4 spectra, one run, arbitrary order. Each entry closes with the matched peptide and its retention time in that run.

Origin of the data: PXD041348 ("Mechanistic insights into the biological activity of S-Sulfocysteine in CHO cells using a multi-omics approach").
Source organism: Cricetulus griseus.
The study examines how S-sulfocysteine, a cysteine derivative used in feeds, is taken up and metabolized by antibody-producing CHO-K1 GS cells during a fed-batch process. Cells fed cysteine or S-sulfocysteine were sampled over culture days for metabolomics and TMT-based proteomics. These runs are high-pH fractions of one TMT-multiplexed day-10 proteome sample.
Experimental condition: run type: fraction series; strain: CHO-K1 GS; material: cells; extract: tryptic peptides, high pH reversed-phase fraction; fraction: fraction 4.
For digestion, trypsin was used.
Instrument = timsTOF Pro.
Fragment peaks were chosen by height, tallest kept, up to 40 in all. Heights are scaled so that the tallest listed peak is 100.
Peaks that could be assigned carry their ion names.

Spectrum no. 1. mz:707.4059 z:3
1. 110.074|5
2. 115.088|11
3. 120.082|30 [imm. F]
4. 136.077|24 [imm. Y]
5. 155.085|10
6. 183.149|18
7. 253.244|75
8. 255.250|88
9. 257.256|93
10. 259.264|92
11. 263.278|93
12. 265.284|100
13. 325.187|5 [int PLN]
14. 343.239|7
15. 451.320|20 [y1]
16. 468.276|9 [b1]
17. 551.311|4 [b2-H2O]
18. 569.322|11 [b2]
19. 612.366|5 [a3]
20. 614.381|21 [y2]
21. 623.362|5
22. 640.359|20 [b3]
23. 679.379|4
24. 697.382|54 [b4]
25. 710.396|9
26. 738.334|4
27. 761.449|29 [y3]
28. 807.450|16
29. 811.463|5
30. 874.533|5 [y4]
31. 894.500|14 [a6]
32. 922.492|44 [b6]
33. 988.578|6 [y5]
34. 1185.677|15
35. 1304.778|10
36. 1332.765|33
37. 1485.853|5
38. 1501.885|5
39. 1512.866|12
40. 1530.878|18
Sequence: [+304.2071]-YTAGPQPLNIFYK[+304.2071], high, 99%
RT: 136.4 min

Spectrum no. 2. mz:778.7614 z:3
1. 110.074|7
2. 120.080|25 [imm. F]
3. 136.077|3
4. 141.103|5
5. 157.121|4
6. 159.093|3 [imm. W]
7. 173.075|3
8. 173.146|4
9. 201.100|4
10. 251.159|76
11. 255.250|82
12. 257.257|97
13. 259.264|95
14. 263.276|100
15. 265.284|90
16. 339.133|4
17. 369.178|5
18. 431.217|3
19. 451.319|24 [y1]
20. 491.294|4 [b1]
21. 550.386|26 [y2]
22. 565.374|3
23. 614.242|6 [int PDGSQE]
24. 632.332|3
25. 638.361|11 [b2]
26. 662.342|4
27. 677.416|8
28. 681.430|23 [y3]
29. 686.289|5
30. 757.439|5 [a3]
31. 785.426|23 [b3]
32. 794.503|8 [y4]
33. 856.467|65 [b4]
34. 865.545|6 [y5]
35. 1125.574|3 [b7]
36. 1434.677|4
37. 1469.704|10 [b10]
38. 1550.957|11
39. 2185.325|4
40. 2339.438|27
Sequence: [+304.2071]-WFFAPDGSQEALMVK[+304.2071], fairly high, 90%
RT: 158.0 min

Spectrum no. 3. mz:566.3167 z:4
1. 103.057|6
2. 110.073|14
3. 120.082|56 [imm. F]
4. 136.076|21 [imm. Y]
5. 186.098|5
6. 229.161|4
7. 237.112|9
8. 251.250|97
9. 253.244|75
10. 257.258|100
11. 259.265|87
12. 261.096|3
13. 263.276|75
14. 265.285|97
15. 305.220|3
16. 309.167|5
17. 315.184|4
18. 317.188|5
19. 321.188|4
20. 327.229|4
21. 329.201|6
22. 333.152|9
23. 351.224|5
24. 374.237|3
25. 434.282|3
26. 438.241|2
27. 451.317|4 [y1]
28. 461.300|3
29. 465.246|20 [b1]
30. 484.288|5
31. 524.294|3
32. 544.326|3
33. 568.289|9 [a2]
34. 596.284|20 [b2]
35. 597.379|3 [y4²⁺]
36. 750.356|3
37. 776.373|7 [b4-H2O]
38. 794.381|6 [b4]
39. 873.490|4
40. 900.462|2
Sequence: [+304.2071]-C[+57.0215]MPTFQFYK[+304.2071]K[+304.2071], high, 99%
RT: 115.2 min

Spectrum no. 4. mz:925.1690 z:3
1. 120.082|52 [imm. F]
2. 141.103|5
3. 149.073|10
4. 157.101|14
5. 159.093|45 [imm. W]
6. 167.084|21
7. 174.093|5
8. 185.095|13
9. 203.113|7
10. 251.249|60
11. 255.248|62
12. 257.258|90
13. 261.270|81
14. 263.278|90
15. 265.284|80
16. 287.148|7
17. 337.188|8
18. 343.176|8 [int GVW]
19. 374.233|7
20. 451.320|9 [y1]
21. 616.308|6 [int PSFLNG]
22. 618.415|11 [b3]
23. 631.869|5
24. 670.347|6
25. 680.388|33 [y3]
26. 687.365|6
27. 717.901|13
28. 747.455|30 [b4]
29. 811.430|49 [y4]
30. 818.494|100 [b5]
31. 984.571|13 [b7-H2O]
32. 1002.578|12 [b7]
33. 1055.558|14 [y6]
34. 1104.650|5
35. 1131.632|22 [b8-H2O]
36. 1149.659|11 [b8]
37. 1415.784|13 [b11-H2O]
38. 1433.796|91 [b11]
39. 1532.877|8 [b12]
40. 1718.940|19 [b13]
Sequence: [+304.2071]-TIVEAPSFLNGVWMIMNDK[+304.2071], high, 99%
RT: 173.8 min